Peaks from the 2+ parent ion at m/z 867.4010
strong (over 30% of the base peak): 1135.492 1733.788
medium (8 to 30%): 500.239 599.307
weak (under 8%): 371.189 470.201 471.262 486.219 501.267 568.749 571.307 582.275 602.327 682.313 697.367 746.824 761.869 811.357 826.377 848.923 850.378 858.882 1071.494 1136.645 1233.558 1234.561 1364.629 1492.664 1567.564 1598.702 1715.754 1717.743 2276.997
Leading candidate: IQEEVPEC[Carbamidomethyl]M[Oxidation]TPTQR
Match confidence: 90%
Mods: carbamidomethylation on C8 and oxidation on M9; Elemental formula: C70H116N20O27S2; Theoretical neutral mass: 1732.7760 Da; Precursor mass error: +6.6 ppm; Intensity explained: 86%; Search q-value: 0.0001; Protein's organism: Phytophthora nicotianae; Observed mass: 1732.787 Da; Order not shown by the fragments: I1-Q2, P6-M9, T10-R14
Interpreted peaks: 602.327 -> y5+; 1135.492 -> y9+; 1234.561 -> y10+ +V; 682.313 -> y11++ +E; 1492.664 -> y12+ +E; 746.824 -> y12++; 371.189 -> b3+ +IQE; 500.239 -> b4+ +E; 599.307 -> b5+ +V; 1071.494 -> y9-CH4SO+; 582.275 -> b5-NH3+; 571.307 -> a5+; 858.882 -> p-NH3++; 1733.788 -> p+; 486.219 -> int(QEEV)

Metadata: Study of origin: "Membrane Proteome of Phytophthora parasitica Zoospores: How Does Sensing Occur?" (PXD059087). organism=Phytophthora nicotianae. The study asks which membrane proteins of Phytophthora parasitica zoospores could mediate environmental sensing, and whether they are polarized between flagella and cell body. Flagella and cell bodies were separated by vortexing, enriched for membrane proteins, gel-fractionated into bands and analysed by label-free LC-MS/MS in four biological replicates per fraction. Recorded for this sample: material: zoospore flagella membrane fraction; time: zoospore stage; medium: V8 liquid medium, then 2% water agar for 7 days, zoospores released in water; extract: membrane-enriched (Mem-PER), SDS-PAGE gel band in-gel tryptic digest. Digestion: trypsin. The measurements were made on timsTOF Pro.